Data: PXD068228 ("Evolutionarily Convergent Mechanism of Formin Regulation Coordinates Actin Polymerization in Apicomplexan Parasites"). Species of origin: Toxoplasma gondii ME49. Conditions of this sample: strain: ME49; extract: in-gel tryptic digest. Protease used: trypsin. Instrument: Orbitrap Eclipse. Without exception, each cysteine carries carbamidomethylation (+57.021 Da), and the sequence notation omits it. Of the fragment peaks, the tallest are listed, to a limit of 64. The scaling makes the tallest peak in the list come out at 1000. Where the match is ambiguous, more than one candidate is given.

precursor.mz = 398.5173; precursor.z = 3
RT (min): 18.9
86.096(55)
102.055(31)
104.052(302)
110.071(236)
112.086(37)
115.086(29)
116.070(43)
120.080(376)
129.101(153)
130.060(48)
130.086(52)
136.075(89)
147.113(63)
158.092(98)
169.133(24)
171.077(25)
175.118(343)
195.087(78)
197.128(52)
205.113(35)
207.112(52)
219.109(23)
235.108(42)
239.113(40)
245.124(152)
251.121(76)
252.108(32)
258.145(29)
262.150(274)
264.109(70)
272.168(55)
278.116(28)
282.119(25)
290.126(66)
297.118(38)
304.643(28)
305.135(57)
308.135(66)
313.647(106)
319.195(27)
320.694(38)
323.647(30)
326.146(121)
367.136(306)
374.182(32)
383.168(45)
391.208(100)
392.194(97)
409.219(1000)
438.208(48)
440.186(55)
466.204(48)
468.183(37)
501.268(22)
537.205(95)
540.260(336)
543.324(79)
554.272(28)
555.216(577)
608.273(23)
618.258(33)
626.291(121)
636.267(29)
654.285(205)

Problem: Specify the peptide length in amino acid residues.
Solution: It contains 11 residues.

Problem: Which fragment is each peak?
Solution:
  104.052 imm. M
  110.071 imm. H
  112.086 imm. R-NH3
  120.080 imm. F
  158.092 y1-NH3
  171.077 b2-H2O
  175.118 y1
  195.087 internal HG
  205.113 y3^2
  207.112 internal FS-CO
  235.108 internal FS
  239.113 internal TH
  245.124 y2-NH3
  252.108 internal HGG
  262.150 y2
  308.135 b3-H2O
  326.146 b3
  367.136 internal HGGD
  383.168 b4
  391.208 y3-H2O
  392.194 y3-NH3
  409.219 y3
  440.186 b5
  537.205 b6-H2O
  540.260 y4
  555.216 b6
  626.291 a7
  636.267 b7-H2O
  654.285 b7

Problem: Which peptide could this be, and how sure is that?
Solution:
* STHGGDVMFSR, probability 99%

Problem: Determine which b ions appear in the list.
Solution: b3, b4, b5, b6 and b7.

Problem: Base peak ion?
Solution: m/z: 409.219 | Ion: y3 | Description: the last 3 residues (FSR), charge 1+

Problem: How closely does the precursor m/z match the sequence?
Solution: The error is +0.5 ppm relative to the theoretical m/z of 398.5171.

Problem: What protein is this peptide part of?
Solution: Uncharacterized protein (TGME49_309600, A0A125YR84), residues 655 to 665.